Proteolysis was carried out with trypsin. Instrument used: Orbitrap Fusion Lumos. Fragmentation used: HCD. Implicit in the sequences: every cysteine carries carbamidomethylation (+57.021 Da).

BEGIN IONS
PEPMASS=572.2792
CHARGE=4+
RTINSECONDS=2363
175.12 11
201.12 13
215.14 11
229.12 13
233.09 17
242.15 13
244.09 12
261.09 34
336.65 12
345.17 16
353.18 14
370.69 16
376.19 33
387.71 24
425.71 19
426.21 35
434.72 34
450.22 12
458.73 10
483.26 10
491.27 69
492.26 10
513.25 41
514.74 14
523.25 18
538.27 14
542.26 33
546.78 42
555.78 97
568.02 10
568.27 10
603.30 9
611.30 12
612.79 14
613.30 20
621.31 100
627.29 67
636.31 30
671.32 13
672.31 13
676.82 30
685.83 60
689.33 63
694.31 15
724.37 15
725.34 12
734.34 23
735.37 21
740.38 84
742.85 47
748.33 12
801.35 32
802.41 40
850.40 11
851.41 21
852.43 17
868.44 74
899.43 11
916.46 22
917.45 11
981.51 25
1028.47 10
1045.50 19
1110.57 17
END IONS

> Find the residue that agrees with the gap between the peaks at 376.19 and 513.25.
A gap of 137.06 fits histidine (H), residue mass 137.06.

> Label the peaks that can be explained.
175.12 -> y1 +R | 376.19 -> y3 +SN | 513.25 -> y4 +H | 627.29 -> y5 +N | 740.38 -> y6 +L | 370.69 -> y6++ | 868.44 -> y7 +Q | 434.72 -> y7++ | 981.51 -> y8 +I | 491.27 -> y8++ | 1110.57 -> y9 +E | 555.78 -> y9++ | 621.31 -> y10++ +M | 685.83 -> y11++ +E | 742.85 -> y12++ +N | 689.33 -> b6 | 345.17 -> b6++ | 802.41 -> b7 +L | 916.46 -> b8 +N | 458.73 -> b8++ | 1045.50 -> b9 +E | 523.25 -> b9++ | 851.41 -> y7-NH3 | 425.71 -> y7-H2O++ | 426.21 -> y7-NH3++ | 546.78 -> y9-H2O++ | 612.79 -> y10-NH3++ | 676.82 -> y11-H2O++ | 734.34 -> y12-NH3++ | 671.32 -> b6-H2O | 672.31 -> b6-NH3 | 336.65 -> b6-NH3++ | 899.43 -> b8-NH3 | 450.22 -> b8-NH3++ | 1028.47 -> b9-NH3 | 514.74 -> b9-NH3++ | 568.02 -> precursor-NH3++++ | 201.12 -> internal DL-CO | 229.12 -> internal DL | 233.09 -> internal ME-CO | 242.15 -> internal IQ | 244.09 -> internal NE | 261.09 -> internal ME | 568.27 -> precursor-NH3++++ M+1

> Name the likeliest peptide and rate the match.
KKMEGDLNEMEIQLNHSNR (very high, 99%)

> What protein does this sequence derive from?
Myosin-2 (Myh2, G3UW82), residues 1623 to 1641; the same sequence is also encoded elsewhere (other genes: 1).